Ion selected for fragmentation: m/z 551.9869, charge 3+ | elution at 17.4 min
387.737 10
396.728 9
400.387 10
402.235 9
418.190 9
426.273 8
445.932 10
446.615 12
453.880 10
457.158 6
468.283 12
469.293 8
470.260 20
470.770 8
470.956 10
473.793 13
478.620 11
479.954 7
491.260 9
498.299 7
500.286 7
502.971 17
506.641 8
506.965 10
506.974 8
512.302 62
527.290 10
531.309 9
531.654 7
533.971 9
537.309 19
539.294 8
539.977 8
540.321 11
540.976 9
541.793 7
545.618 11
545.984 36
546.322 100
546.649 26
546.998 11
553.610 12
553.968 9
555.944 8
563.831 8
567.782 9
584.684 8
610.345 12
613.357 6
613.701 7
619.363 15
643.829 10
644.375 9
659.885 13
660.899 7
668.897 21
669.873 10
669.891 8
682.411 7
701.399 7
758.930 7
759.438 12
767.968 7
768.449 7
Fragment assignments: 500.286 [y9^2]; 527.290 [b4]; 396.728 [b6^2 +KH]; 470.260 [b7^2 +F]; 619.363 [b10^2 +GIK]; 668.897 [b11^2 +V]; 659.885 [b11-18^2]; 759.438 [b13-17^2]; 545.984 [p-18^3]; 426.273 [int. KVPT]
Putative peptide: EQLRKHFGIKVPTT (prob. 90%)
Elemental formula: C75H124N22O20
Mass error: +1.6 ppm
Intensity explained: 19%
Bonds covered: 6 of 13
Source protein: Mitochondrial dicarboxylate carrier (Slc25a10, Q9QZD8)
Position in protein: 274-287
Species: Mus musculus
Precursor neutral mass: 1652.939 Da
Order not shown by the fragments: E1-R4, G8-K10, P12-T14

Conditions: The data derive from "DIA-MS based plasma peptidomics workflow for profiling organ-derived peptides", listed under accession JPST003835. The origin of the sample is Mus musculus. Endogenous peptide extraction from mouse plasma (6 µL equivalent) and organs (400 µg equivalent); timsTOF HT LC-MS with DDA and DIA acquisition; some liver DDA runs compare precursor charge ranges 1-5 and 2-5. Experimental condition: material: liver; extract: endogenous peptide extract. The analysis was done without digesting the sample with a protease. Instrument used: timsTOF HT.